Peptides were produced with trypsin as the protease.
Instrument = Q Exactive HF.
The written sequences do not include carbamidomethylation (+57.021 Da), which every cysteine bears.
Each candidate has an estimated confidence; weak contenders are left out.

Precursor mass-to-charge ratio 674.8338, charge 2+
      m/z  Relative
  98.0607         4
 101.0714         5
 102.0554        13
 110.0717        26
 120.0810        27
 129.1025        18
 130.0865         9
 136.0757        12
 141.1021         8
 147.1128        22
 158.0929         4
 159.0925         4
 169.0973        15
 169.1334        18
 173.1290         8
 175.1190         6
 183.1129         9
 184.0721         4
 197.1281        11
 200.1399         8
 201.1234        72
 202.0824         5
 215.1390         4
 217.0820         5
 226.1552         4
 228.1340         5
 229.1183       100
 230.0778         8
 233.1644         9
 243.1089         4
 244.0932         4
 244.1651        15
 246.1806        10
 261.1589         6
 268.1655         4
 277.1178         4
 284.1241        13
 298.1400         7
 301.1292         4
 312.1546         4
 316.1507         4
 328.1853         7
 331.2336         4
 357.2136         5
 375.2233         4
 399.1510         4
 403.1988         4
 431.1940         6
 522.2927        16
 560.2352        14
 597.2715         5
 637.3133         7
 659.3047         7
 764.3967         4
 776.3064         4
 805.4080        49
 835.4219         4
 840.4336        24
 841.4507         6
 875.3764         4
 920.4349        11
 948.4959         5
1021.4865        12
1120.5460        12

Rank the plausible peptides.
VEVTDPADFEVK
Certainty: near certain

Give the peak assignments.
147.11 [y1 +K], 246.18 [y2 +V], 375.22 [y3 +E], 522.29 [y4 +F], 637.31 [y5 +D], 805.41 [y7 +PA], 920.43 [y8 +D], 1021.49 [y9 +T], 1120.55 [y10 +V], 229.12 [b2 +VE], 328.19 [b3 +V], 129.10 [y1-H2O], 130.09 [y1-NH3], 357.21 [y3-H2O], 201.12 [a2], 141.10 [PA-CO internal], 169.10 [PA internal], 217.08 [TD internal], 277.12 [FE internal], 284.12 [DPA internal], 298.14 [VTD-H2O internal], 316.15 [VTD internal], 399.15 [DPAD internal], 431.19 [PADF internal], 560.24 [PADFE internal], 659.30 [PADFEV internal], 102.06 [imm E], 120.08 [imm F]

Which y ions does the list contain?
y1, y2, y3, y4, y5, y7, y8, y9 and y10.

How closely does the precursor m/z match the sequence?
Since the calculated m/z is 674.8352, the error works out to -2.0 ppm.